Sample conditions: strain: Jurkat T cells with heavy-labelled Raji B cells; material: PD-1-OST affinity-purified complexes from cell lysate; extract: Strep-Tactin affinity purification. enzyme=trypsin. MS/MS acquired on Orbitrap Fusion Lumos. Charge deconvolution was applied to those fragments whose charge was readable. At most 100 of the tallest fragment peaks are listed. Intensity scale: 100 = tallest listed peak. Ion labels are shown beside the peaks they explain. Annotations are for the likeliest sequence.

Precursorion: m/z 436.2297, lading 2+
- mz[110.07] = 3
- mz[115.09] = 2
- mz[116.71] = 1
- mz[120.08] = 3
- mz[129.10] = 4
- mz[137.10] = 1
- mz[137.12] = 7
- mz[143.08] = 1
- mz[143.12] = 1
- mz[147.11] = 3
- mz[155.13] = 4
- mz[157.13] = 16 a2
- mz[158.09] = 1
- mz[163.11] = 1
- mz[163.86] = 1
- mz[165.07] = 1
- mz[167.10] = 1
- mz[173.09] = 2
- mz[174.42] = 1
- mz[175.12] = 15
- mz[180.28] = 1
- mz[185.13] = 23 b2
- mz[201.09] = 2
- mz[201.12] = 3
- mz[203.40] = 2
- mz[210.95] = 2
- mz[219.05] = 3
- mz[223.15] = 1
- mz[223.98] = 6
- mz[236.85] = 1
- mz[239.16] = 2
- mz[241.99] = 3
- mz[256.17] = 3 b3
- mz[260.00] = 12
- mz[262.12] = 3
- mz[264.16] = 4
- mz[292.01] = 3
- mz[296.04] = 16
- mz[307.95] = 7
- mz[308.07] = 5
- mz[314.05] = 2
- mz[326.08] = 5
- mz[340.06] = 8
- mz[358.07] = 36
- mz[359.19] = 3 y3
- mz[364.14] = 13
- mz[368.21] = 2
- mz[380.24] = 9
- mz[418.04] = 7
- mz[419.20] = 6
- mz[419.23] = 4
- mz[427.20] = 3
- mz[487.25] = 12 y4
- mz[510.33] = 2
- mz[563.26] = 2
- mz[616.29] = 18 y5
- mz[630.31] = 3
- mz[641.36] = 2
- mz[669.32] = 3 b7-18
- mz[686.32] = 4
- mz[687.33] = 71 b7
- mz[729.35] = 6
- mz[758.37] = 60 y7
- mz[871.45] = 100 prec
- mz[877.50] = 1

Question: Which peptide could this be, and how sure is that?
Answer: IAAEQSSR(+10)
How sure: 0.99

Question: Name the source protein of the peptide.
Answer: Isoform 2 of Dolichyl-diphosphooligosaccharide--protein glycosyltransferase subunit 2 (RPN2, P04844-2), residues 597 to 604.

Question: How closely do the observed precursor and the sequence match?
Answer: Expected m/z 436.2290; deviation +1.6 ppm.